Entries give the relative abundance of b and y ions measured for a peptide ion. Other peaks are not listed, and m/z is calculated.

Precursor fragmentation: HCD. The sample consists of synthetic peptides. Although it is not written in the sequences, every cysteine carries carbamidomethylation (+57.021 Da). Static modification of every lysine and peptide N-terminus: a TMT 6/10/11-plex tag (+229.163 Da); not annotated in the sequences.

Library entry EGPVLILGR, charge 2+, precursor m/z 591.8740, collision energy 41
BEGIN PEAKS
[175.119, 48] <y1>
[232.140, 13] <y2>
[345.224, 12] <y3>
[359.213, 35] <b1>
[416.234, 26] <b2>
[458.309, 10] <y4>
[513.287, 7] <b3>
[571.393, 9] <y5>
[612.355, 83] <b4>
[670.461, 3] <y6>
[725.440, 100] <b5>
[767.514, 14] <y7>
[824.535, 59] <y8>
[838.524, 29] <b6>
[951.608, 5] <b7>
END PEAKS

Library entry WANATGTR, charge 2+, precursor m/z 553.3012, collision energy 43
BEGIN PEAKS
[175.119, 100] <y1>
[276.167, 7] <y2>
[333.188, 14] <y3>
[416.250, 47] <b1>
[434.236, 13] <y4>
[487.287, 40] <b2>
[505.273, 14] <y5>
[601.330, 79] <b3>
[619.316, 18] <y6>
[672.367, 41] <b4>
[690.353, 48] <y7>
[773.414, 16] <b5>
[830.436, 15] <b6>
END PEAKS

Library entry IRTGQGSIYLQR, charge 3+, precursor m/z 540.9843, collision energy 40
BEGIN PEAKS
[175.119, 100] <y1>
[250.181, 8] <b2 2+>
[300.705, 3] <b3 2+>
[303.178, 21] <y2>
[329.216, 7] <b4 2+>
[343.254, 13] <b1>
[393.245, 4] <b5 2+>
[416.262, 36] <y3>
[421.756, 9] <b6 2+>
[465.272, 71] <b7 2+>
[521.814, 85] <b8 2+>
[579.325, 86] <y4>
[603.346, 78] <b9 2+>
[639.849, 5] <y11 2+>
[657.424, 14] <b4>
[659.888, 14] <b10 2+>
[692.409, 25] <y5>
[723.917, 15] <b11 2+>
[779.441, 19] <y6>
[785.483, 2] <b5>
[836.462, 43] <y7>
[842.505, 3] <b6>
[929.537, 22] <b7>
[964.521, 6] <y8>
[1021.543, 16] <y9>
[1042.621, 22] <b8>
[1122.590, 16] <y10>
[1205.684, 12] <b9>
[1318.768, 1] <b10>
END PEAKS

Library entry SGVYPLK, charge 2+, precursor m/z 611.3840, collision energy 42
BEGIN PEAKS
[317.202, 19] <b1>
[374.224, 48] <b2>
[376.276, 70] <y1>
[473.292, 87] <b3>
[489.360, 13] <y2>
[586.413, 100] <y3>
[636.355, 61] <b4>
[733.408, 4] <b5>
[749.476, 26] <y4>
[846.492, 6] <b6>
[848.544, 2] <y5>
[905.566, 5] <y6>
END PEAKS

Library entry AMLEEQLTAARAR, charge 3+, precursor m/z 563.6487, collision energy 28
BEGIN PEAKS
[175.119, 43] <y1>
[237.151, 2] <y4 2+>
[246.156, 10] <y2>
[272.669, 9] <y5 2+>
[301.207, 12] <b1>
[323.193, 17] <y6 2+>
[379.735, 12] <y7 2+>
[432.248, 18] <b2>
[443.764, 100] <y8 2+>
[473.294, 9] <y4>
[508.286, 74] <y9 2+>
[544.331, 22] <y5>
[545.332, 42] <b3>
[572.807, 8] <y10 2+>
[629.349, 21] <y11 2+>
[645.379, 29] <y6>
[674.374, 63] <b4>
[694.869, 13] <y12 2+>
[722.395, 22] <b11 2+>
[757.914, 31] <b12 2+>
[803.417, 39] <b5>
[931.476, 28] <b6>
END PEAKS

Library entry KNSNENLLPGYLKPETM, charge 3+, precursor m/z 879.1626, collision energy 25
BEGIN PEAKS
[477.201, 6] <y4>
[516.298, 3] <b5 2+>
[573.319, 9] <b6 2+>
[629.861, 42] <b7 2+>
[632.844, 28] <y9 2+>
[686.403, 100] <b8 2+>
[689.386, 3] <y10 2+>
[734.930, 1] <b9 2+>
[763.441, 2] <b10 2+>
[788.503, 6] <b3>
[834.459, 3] <y5>
[844.972, 2] <b11 2+>
[901.514, 2] <b12 2+>
[947.543, 2] <y6>
[1080.143, 3] <b13 2+>
[1167.628, 1] <y8>
[1258.716, 1] <b7>
[1264.681, 18] <y9>
[1371.800, 4] <b8>
END PEAKS

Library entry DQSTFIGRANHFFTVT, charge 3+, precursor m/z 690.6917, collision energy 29
BEGIN PEAKS
[110.071, 4] <immonium H>
[219.134, 9] <y2>
[345.197, 2] <b1>
[467.250, 2] <y4>
[567.809, 2] <b8 2+>
[575.294, 15] <y10 2+>
[660.349, 30] <b10 2+>
[661.335, 6] <b4>
[728.878, 100] <b11 2+>
[802.413, 34] <b12 2+>
[808.404, 4] <b5>
[875.947, 21] <b13 2+>
[926.471, 13] <b14 2+>
END PEAKS

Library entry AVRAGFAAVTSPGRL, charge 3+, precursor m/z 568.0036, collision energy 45
BEGIN PEAKS
[132.102, 7] <y1>
[221.642, 5] <y4 2+>
[265.158, 2] <y5 2+>
[278.692, 30] <b3 2+>
[288.203, 9] <y2>
[301.207, 62] <b1>
[314.211, 4] <b4 2+>
[342.721, 11] <b5 2+>
[345.224, 7] <y3>
[400.276, 54] <b2>
[442.277, 39] <y4>
[451.774, 38] <b7 2+>
[487.293, 100] <b8 2+>
[529.309, 25] <y5>
[536.827, 30] <b9 2+>
[556.377, 2] <b3>
[587.351, 14] <b10 2+>
[627.414, 9] <b4>
[630.357, 38] <y6>
[630.867, 5] <b11 2+>
[701.402, 2] <y14 2+>
[729.425, 16] <y7>
[800.462, 12] <y8>
[831.504, 4] <b6>
[871.500, 9] <y9>
[902.541, 7] <b7>
[973.578, 14] <b8>
[1018.568, 4] <y10>
[1072.646, 2] <b9>
[1075.589, 9] <y11>
[1260.726, 2] <b11>
END PEAKS

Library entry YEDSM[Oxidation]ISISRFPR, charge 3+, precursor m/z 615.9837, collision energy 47
BEGIN PEAKS
[175.119, 56] <y1>
[210.124, 9] <y3 2+>
[272.172, 36] <y2>
[288.174, 8] <y4 2+>
[331.690, 5] <y5 2+>
[388.232, 12] <y6 2+>
[393.234, 38] <b1>
[419.240, 25] <y3>
[431.748, 7] <y7 2+>
[488.290, 8] <y8 2+>
[522.276, 38] <b2>
[575.341, 2] <y4>
[637.303, 100] <b3>
[662.373, 5] <y5>
[724.335, 52] <b4>
[775.457, 2] <y6>
[862.489, 4] <y7>
[871.370, 2] <b5>
END PEAKS

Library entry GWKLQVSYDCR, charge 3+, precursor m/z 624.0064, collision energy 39
BEGIN PEAKS
[175.119, 13] <y1>
[287.192, 6] <b1>
[335.150, 100] <y2>
[415.768, 10] <b3 2+>
[450.177, 2] <y3>
[472.310, 9] <b4 2+>
[473.271, 3] <b2>
[536.339, 28] <b5 2+>
[585.874, 10] <b6 2+>
[613.240, 1] <y4>
[629.390, 11] <b7 2+>
[699.374, 2] <y9 2+>
[700.272, 5] <y5>
[710.921, 3] <b8 2+>
[768.435, 25] <b9 2+>
[792.414, 1] <y10 2+>
[799.340, 4] <y6>
[848.450, 5] <b10 2+>
[927.399, 2] <y7>
[1040.483, 3] <y8>
END PEAKS

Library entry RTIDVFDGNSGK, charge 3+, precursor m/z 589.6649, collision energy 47
BEGIN PEAKS
[193.639, 4] <b1 2+>
[244.163, 9] <b2 2+>
[300.705, 4] <b3 2+>
[358.219, 100] <b4 2+>
[376.276, 20] <y1>
[386.271, 5] <b1>
[407.753, 5] <b5 2+>
[433.297, 26] <y2>
[481.287, 4] <b6 2+>
[487.319, 3] <b2>
[520.329, 18] <y3>
[538.801, 10] <b7 2+>
[567.311, 2] <b8 2+>
[600.403, 4] <b3>
[634.372, 4] <y4>
[691.394, 9] <y5>
[715.430, 30] <b4>
[806.421, 3] <y6>
[814.498, 4] <b5>
[961.567, 1] <b6>
[1076.594, 3] <b7>
END PEAKS

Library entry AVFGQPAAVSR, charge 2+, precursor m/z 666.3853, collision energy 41
BEGIN PEAKS
[175.119, 53] <y1>
[262.151, 13] <y2>
[301.207, 97] <b1>
[361.219, 8] <y3>
[400.276, 57] <b2>
[432.257, 7] <y4>
[503.294, 4] <y5>
[547.344, 34] <b3>
[600.346, 37] <y6>
[604.366, 33] <b4>
[728.405, 5] <y7>
[732.424, 100] <b5>
[785.426, 24] <y8>
[829.477, 2] <b6>
[900.514, 13] <b7>
[932.495, 32] <y9>
[971.551, 10] <b8>
[1031.563, 22] <y10>
[1070.620, 2] <b9>
END PEAKS

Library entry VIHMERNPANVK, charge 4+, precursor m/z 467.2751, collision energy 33
BEGIN PEAKS
[238.176, 3] <y2 2+>
[290.194, 34] <b3 2+>
[329.239, 21] <b1>
[332.527, 4] <b6 3+>
[355.715, 3] <b4 2+>
[370.541, 49] <b7 3+>
[376.276, 100] <y1>
[379.242, 2] <y5 2+>
[402.892, 43] <b8 3+>
[420.236, 2] <b5 2+>
[426.571, 45] <b9 3+>
[442.323, 62] <b2>
[464.585, 40] <b10 3+>
[475.344, 36] <y2>
[475.592, 7] <y10 3+>
[497.608, 2] <b11 3+>
[498.287, 7] <b6 2+>
[514.314, 7] <y7 2+>
[555.308, 85] <b7 2+>
[578.835, 27] <y8 2+>
[589.387, 57] <y3>
[603.834, 4] <b8 2+>
[639.353, 27] <b9 2+>
[644.356, 51] <y9 2+>
[660.424, 3] <y4>
[696.374, 42] <b10 2+>
[712.885, 3] <y10 2+>
[757.477, 3] <y5>
END PEAKS

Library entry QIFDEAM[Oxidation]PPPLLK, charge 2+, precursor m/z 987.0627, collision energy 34
BEGIN PEAKS
[358.229, 44] <b1>
[376.276, 39] <y1>
[447.305, 5] <y6 2+>
[471.313, 29] <b2>
[489.360, 16] <y2>
[602.444, 2] <y3>
[618.381, 13] <b3>
[699.497, 20] <y4>
[733.408, 42] <b4>
[796.549, 33] <y5>
[862.451, 24] <b5>
[893.602, 100] <y6>
[933.488, 38] <b6>
[1040.638, 3] <y7>
[1080.523, 22] <b7>
[1111.675, 2] <y8>
[1240.717, 2] <y9>
[1355.744, 1] <y10>
[1502.813, 1] <y11>
END PEAKS